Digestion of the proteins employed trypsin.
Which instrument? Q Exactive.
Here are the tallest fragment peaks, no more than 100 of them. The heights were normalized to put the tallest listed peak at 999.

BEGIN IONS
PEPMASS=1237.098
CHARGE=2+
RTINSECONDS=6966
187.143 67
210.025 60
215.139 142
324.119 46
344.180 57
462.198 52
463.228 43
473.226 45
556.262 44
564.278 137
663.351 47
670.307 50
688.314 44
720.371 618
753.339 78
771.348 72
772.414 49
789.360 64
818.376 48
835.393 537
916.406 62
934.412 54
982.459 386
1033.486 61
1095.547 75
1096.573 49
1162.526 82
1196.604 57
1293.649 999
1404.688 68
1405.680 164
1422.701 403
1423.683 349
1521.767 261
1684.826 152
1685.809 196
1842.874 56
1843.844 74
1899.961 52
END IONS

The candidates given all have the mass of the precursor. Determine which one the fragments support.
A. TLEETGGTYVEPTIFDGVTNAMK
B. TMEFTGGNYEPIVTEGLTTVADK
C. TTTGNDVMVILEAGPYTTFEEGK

A, sequence TLEETGGTYVEPTIFDGVTNAMK.

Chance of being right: 0.99
Peak assignments: y4 (463.23), y5 (564.28), y6 (663.35), y7 (720.37), y8 (835.39), y9 (982.46), y10 (1095.55), y11 (1196.60), y12 (1293.65), y13 (1422.70), y14 (1521.77), y15 (1684.83), y17 (1842.87), b2 (215.14), b3 (344.18), b4 (473.23), b7 (688.31), b8 (789.36), y8-NH3 (818.38), y13-H2O (1404.69), y13-NH3 (1405.68), b5-H2O (556.26), b7-H2O (670.31), b8-H2O (771.35), b9-H2O (934.41), b10-H2O (1033.49), b11-H2O (1162.53), a2 (187.14)